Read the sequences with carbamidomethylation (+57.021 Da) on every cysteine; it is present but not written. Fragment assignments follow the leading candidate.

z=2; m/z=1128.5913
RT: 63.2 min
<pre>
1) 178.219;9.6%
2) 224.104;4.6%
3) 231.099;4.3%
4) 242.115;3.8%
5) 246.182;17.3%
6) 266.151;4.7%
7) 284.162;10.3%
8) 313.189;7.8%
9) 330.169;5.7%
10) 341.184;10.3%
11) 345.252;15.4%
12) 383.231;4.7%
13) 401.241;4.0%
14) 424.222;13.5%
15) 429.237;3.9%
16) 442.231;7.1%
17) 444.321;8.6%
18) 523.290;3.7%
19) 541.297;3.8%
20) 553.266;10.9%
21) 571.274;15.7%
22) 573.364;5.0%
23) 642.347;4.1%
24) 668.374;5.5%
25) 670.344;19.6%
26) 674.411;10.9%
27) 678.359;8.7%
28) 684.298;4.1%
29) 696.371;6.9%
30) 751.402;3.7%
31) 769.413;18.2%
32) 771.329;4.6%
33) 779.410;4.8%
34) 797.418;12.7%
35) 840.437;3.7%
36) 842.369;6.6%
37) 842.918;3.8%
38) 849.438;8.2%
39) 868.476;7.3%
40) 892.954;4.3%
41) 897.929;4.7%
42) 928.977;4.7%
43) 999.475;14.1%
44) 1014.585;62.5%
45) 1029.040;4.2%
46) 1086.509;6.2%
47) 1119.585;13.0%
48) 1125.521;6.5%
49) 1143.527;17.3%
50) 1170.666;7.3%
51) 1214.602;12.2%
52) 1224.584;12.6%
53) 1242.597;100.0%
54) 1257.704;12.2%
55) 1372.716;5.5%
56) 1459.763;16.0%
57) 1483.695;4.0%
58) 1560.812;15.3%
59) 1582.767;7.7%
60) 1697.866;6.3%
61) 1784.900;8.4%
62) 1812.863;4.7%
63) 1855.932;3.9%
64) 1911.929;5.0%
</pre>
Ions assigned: 246.182 = y2 +VK, 345.252 = y3 +V, 444.321 = y4 +V, 573.364 = y5 +E, 674.411 = y6 +T, 1014.585 = y10, 1170.666 = y12 +GV, 1257.704 = y13 +S, 1372.716 = y14 +D, 1459.763 = y15 +S, 1560.812 = y16 +T, 1697.866 = y17 +H, 849.438 = y17^2, 1784.900 = y18 +S, 892.954 = y18^2, 1855.932 = y19 +A, 401.241 = b4, 696.371 = b7 +ASH, 797.418 = b8 +T, 999.475 = b10 +SD, 1086.509 = b11 +S, 1143.527 = b12 +G, 1242.597 = b13 +V, 1483.695 = b16 +PSG, 1582.767 = b17 +V, 1812.863 = b19 +TE, 1911.929 = b20 +V, 840.437 = y17-H2O^2, 284.162 = b3-H2O, 383.231 = b4-H2O, 541.297 = b6-H2O, 678.359 = b7-H2O, 779.410 = b8-H2O, 1125.521 = b12-H2O, 1224.584 = b13-H2O, 897.929 = b19-H2O^2, 668.374 = a7, 1214.602 = a13, 1119.585 = prec-H2O^2, 224.104 = internal PSG-H2O, 231.099 = internal TE, 242.115 = internal PSG, 330.169 = internal VTE, 341.184 = internal SGVP, 429.237 = internal VTEV, 442.231 = internal PSGVT, 571.274 = internal PSGVTE
Best hit: VTTVASHTSDSGVPSGVTEVVVK
Estimated confidence: 99%
Elemental formula: C96H162N26O36
Calculated mass: 2255.1645 Da
Cleavages seen: 16 of 22
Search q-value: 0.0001
Protein: Clusterin (CLU, A0A5F7ZJ02)
Organism: Macaca mulatta

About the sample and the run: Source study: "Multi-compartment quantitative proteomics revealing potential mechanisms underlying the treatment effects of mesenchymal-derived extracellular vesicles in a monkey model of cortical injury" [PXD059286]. Organism: Macaca mulatta. High Select depletion of abundant plasma proteins, detergent-cocktail extraction, precipitation and on-pellet trypsin digestion (SEPOD); nano-LC on 65 cm CSH C18 column, 180 min gradient, Orbitrap Fusion Lumos DDA, 240k MS1, HCD MS2 in Orbitrap. Recorded for this sample: material: depleted plasma; health: cortical injury of primary motor cortex; time: 14 days after injury (before second infusion). Digestion protease: trypsin. These are HCD spectra acquired on Orbitrap Fusion Lumos.